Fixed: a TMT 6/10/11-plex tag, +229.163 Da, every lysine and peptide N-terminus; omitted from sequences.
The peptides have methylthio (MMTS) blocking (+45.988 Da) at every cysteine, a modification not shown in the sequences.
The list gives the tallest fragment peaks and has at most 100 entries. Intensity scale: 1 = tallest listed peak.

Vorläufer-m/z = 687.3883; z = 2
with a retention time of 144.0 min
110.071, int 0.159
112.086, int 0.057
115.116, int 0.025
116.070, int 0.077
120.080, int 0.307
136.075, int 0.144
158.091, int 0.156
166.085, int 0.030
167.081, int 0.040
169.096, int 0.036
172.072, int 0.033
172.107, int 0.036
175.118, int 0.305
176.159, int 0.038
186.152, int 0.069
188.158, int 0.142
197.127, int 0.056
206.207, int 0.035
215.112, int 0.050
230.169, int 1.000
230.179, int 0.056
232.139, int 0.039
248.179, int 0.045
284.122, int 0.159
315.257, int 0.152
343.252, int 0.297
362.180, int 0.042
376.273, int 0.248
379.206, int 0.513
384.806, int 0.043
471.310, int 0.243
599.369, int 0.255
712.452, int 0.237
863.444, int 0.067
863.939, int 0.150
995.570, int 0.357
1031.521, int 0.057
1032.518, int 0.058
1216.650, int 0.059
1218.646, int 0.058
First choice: LQQLPADFGR
Confidence: 0.99
PTMs: only the fixed ones; Calculated mass: 1372.7666 Da; Mass error: -3.3 ppm; Intensity explained: 73%; Cleavages seen: 7 of 9; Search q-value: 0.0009; Order not fixed by the main ion series: P5-D7
Annotated peaks:
175.118  y1
232.139  y2
379.206  y3
1031.521  y9
343.252  b1
471.310  b2
599.369  b3
712.452  b4
995.570  b7
158.091  y1-17
215.112  y2-17
362.180  y3-17
315.257  a1
169.096  int PA
284.122  int PAD
112.086  immonium R-17
120.080  immonium F
230.169  intact tag
1032.518  y9 isotope

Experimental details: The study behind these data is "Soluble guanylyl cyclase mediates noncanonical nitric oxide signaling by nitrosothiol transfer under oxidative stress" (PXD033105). Species listed for the study: Mus musculus and Rattus norvegicus. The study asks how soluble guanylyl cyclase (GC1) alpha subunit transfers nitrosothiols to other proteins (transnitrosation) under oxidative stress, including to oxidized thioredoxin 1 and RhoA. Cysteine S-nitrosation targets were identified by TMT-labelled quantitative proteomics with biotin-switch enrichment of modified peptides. The protease used was trypsin. For these measurements the instrument was Q Exactive HF.